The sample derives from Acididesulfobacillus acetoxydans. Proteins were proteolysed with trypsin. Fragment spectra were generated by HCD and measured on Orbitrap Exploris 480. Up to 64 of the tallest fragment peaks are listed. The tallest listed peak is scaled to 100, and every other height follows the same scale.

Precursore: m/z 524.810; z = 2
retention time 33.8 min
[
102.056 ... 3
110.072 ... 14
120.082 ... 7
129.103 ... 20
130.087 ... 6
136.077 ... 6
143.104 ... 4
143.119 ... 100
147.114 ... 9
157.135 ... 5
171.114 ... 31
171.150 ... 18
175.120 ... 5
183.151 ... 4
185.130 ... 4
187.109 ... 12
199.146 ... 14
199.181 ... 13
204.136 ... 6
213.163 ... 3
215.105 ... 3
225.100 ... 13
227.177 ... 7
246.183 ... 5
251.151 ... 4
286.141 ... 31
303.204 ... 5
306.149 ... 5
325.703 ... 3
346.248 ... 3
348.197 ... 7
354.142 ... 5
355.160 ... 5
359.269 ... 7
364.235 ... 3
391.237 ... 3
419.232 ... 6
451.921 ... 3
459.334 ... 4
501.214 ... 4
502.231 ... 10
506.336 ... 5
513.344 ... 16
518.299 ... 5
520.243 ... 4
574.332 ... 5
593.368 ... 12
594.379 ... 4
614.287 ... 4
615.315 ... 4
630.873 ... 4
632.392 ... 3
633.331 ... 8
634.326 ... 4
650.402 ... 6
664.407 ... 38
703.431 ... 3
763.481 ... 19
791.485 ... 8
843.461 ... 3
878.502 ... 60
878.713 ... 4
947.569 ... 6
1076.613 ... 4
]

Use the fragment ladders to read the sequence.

Converting the precursor at m/z 524.810 (2+) to neutral mass gives 1047.605 Da.

y series, read from the C-terminus, beginning at water plus a proton (19.018):
y1 147.114: +128.096 = K
y2 246.183: +99.069 = V
y3 359.269: +113.086 = L/I
y4 506.336: +147.067 = F
y5 593.368: +87.032 = S
y6 664.407: +71.039 = A
y7 763.481: +99.074 = V
y8 878.502: +115.021 = D
Whole peptide (MH+) minus the last y ion: 170.11 = perhaps A + V, or G + L/I (order unknown)

b ions read from the N-terminal end; the starting point is a proton (1.007):
b2 171.114: +170.107 = perhaps A + V, or G + L/I (order unknown)
b3 286.141: +115.027 = D

Partial sequence: <170.107>DVASFLVK. Any L could be I.

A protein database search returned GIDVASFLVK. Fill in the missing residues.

170.107 = GI (calculated 170.106)
The peptide's calculated mass is 1047.596 Da.

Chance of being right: 99%
Ion assignments: 147.114 (y1); 246.183 (y2); 359.269 (y3); 506.336 (y4); 593.368 (y5); 664.407 (y6); 763.481 (y7); 878.502 (y8); 171.114 (b2); 286.141 (b3); 129.103 (y1-H2O); 130.087 (y1-NH3); 143.119 (a2); 187.109 (int DV-CO); 213.163 (int LV); 215.105 (int DV); 419.232 (int ASFL); 120.082 (Imm-F)
Probable co-eluting peptide: VVILAEGVNAFIAKK/3 at m/z 524.66, with 199.146 (b2); 346.248 (y3); 459.334 (y4); 791.485 (y7); 947.569 (y9); 1076.613 (y10)